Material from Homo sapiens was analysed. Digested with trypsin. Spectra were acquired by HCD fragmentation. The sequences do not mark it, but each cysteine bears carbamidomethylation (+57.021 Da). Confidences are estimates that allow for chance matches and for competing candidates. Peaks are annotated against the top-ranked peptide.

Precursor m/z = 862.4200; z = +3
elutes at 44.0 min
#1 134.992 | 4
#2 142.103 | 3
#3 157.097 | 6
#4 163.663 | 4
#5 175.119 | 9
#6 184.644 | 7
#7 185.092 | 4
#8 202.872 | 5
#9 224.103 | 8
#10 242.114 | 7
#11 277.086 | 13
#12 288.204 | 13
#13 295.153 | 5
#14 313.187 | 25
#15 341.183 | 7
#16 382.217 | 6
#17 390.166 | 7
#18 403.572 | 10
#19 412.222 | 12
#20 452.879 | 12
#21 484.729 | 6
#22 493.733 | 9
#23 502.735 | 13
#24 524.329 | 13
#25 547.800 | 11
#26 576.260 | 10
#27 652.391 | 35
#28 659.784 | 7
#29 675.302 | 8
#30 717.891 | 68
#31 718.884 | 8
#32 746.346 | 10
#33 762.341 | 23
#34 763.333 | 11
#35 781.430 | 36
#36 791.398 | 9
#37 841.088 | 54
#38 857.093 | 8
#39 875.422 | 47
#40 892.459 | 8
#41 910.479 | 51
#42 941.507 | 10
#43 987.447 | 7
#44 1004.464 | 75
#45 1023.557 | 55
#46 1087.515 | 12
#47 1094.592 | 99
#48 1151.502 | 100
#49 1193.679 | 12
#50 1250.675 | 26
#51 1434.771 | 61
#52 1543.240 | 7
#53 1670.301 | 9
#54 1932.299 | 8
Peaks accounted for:
* 175.119 = y1 +R
* 288.204 = y2 +L
* 524.329 = y4 +HV
* 652.391 = y6 +GA
* 781.430 = y7 +E
* 910.479 = y8 +E
* 1023.557 = y9 +L
* 1094.592 = y10 +A
* 547.800 = y10 2+
* 1193.679 = y11 +V
* 1250.675 = y12 +G
* 1434.771 = y14 +PS
* 717.891 = y14 2+
* 791.398 = y15 2+ +M[Oxidation]
* 675.302 = b6
* 762.341 = b7 +S
* 875.422 = b8 +L
* 1004.464 = b9 +E
* 502.735 = b9 2+
* 1151.502 = b10 +M[Oxidation]
* 576.260 = b10 2+
* 746.346 = b14 2+
* 382.217 = y7-H2O 2+
* 892.459 = y8-H2O
* 987.447 = b9-NH3
* 493.733 = b9-H2O 2+
* 659.784 = b12-NH3 2+
* 841.088 = precursor-CH4SO 3+
* 157.097 = GV internal
* 185.092 = PS internal
* 224.103 = PSG-H2O internal
* 242.114 = PSG internal
* 277.086 = EM[Oxidation] internal
* 341.183 = PSGV internal
* 390.166 = LEM[Oxidation] internal
* 412.222 = PSGVA internal
Hits: {"RQESSSSLEM[Oxidation]PSGVALEEGAHVLR": "90%"}
Modifications: oxidation on M10; Precursor mass error: -6.6 ppm; Matched intensity: 86%; Cleavages seen: 15 of 23; Organism: Homo sapiens; Measured neutral mass: 2584.238 Da